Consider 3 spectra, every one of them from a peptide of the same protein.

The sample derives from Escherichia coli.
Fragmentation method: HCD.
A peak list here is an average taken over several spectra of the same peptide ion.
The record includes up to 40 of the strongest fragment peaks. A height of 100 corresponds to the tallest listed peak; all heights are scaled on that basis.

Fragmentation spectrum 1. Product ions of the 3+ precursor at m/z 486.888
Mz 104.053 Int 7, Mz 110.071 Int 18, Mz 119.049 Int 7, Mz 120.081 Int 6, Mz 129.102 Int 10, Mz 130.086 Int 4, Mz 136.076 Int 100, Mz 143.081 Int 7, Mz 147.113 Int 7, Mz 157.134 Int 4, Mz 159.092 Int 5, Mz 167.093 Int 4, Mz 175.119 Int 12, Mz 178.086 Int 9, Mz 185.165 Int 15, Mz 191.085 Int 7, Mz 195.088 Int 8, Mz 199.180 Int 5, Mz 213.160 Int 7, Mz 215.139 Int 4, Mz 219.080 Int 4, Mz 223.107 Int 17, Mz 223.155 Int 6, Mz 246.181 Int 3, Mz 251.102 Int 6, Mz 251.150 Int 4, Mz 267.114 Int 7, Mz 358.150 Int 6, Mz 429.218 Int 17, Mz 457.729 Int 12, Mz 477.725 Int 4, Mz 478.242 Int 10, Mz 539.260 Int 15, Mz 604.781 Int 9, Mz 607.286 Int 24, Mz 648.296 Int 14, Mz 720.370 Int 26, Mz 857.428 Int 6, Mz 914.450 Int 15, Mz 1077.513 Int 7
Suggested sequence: YSMYGHIETMAR (confidence 99%)
Peak annotations: 104.05: imm. M, 110.07: imm. H, 136.08: imm. Y, 167.09: internal GH-CO, 175.12: y_1, 191.09: internal SM-CO, 195.09: internal GH, 219.08: internal SM, 223.11: a_2, 223.16: internal HI-CO, 251.10: b_2, 251.15: internal HI, 358.15: internal YGH, 429.22: y_7++, 457.73: y_8++, 478.24: y_4, 539.26: y_9++, 604.78: y_10++, 607.29: y_5, 648.30: y_11++, 720.37: y_6, 857.43: y_7, 914.45: y_8, 1077.51: y_9

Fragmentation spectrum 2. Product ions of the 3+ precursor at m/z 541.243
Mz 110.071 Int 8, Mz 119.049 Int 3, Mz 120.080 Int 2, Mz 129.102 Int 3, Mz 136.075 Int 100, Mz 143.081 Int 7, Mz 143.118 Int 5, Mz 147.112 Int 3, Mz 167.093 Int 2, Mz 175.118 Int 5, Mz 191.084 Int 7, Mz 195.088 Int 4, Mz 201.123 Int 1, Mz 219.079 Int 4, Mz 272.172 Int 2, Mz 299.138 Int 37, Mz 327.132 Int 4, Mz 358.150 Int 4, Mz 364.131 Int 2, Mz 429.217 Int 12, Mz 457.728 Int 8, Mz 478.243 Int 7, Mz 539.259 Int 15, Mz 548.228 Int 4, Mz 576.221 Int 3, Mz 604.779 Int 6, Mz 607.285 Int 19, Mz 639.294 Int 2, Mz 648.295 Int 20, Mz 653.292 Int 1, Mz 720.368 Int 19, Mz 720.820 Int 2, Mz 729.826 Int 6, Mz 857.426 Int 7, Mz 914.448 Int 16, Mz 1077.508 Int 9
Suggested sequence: YYSMYGHIETMAR (confidence 99%)
Peak annotations: 110.07: imm. H, 136.08: imm. Y, 167.09: internal GH-CO, 175.12: y_1, 191.08: internal SM-CO, 195.09: internal GH, 219.08: internal SM, 299.14: a_2, 327.13: b_2, 358.15: internal YGH, 429.22: y_7++, 457.73: y_8++, 478.24: y_4, 539.26: y_9++, 604.78: y_10++, 607.29: y_5, 639.29: y_11-H2O++, 648.30: y_11++, 720.37: y_6, 720.82: y_12-H2O++, 729.83: y_12++, 857.43: y_7, 914.45: y_8, 1077.51: y_9

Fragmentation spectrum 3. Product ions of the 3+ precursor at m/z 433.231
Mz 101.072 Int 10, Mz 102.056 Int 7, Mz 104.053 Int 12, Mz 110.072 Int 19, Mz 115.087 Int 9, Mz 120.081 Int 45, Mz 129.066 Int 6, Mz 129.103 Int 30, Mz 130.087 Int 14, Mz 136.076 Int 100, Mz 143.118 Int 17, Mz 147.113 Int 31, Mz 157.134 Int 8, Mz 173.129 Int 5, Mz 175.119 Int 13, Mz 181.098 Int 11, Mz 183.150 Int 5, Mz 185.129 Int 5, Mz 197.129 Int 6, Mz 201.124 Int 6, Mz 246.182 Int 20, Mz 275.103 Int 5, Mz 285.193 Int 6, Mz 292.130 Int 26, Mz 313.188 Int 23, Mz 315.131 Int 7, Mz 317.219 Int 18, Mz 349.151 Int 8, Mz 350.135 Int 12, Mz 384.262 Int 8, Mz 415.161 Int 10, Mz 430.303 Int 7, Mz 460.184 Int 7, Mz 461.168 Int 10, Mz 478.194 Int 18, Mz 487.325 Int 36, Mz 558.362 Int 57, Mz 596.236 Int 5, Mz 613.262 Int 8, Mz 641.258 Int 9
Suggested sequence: YQGEYVAGLAVK (confidence 99%)
Peak annotations: 101.07: imm. Q, 102.06: imm. E, 129.07: internal AG, 129.10: y_1-H2O, 130.09: y_1-NH3, 136.08: imm. Y, 147.11: y_1, 157.13: internal LA-CO, 185.13: internal LA, 246.18: y_2, 275.10: b_2-NH3, 292.13: b_2, 313.19: internal AGLA, 315.13: internal QGE, 317.22: y_3, 349.15: b_3, 350.14: internal GEY, 430.30: y_4, 460.18: b_4-H2O, 461.17: b_4-NH3, 478.19: b_4, 487.33: y_5, 558.36: y_6, 613.26: a_5, 641.26: b_5

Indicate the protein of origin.
NAD(P)H dehydrogenase (quinone) (wrbA, P0A8G6).

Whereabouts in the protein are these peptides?
YYSMYGHIETMAR (8-20), YSMYGHIETMAR (9-20), YQGEYVAGLAVK (184-195).

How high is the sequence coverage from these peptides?
25 of 198 residues (13%).